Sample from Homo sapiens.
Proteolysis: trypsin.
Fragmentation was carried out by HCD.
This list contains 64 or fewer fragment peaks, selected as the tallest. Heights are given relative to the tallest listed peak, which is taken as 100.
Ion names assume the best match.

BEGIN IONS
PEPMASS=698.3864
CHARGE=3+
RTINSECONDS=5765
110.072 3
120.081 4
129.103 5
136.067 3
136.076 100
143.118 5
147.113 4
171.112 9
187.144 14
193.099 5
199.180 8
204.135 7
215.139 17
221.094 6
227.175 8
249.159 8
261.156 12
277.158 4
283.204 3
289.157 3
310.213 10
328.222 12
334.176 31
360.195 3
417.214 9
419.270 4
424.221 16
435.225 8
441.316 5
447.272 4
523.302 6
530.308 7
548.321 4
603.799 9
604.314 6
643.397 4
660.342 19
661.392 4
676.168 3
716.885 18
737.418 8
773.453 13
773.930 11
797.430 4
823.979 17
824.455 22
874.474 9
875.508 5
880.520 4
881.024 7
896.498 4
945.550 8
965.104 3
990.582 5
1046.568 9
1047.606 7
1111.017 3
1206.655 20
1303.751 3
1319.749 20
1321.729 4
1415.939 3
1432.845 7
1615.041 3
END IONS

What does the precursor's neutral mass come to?
Mass (neutral) 2092.137 Da, computed as (m/z − 1.00728) × 3.

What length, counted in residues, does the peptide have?
The peptide is 19 residues long.

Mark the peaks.
* 110.072 = imm. H
* 129.103 = y1-H2O
* 136.076 = imm. Y
* 143.118 = a2
* 147.113 = y1
* 171.112 = b2
* 187.144 = internal-LT-CO
* 193.099 = internal-GY-CO
* 199.180 = internal-LI-CO
* 204.135 = y2
* 215.139 = internal-LT
* 221.094 = internal-GY
* 227.175 = internal-LI
* 261.156 = y3
* 310.213 = internal-LTL-H2O
* 328.222 = internal-LTL
* 334.176 = b3
* 424.221 = y4
* 435.225 = internal-GYLT
* 603.799 = y11++
* 660.342 = y12++
* 661.392 = b6
* 716.885 = y13++
* 737.418 = y7
* 874.474 = y8
* 1046.568 = y10
* 1047.606 = b9

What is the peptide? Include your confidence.
1. LGYLTLILC[Carbamidomethyl]TAHTLVYGGK (0.95)

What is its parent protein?
Metalloreductase STEAP4 (STEAP4, Q687X5), residues 386 to 404.

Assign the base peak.
The peak at m/z 136.076 comes from imm. Y, that is, the immonium ion of tyrosine.

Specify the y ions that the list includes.
y1, y2, y3, y4, y7, y8, y10, y11, y12 and y13.

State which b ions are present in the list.
b2, b3, b6 and b9.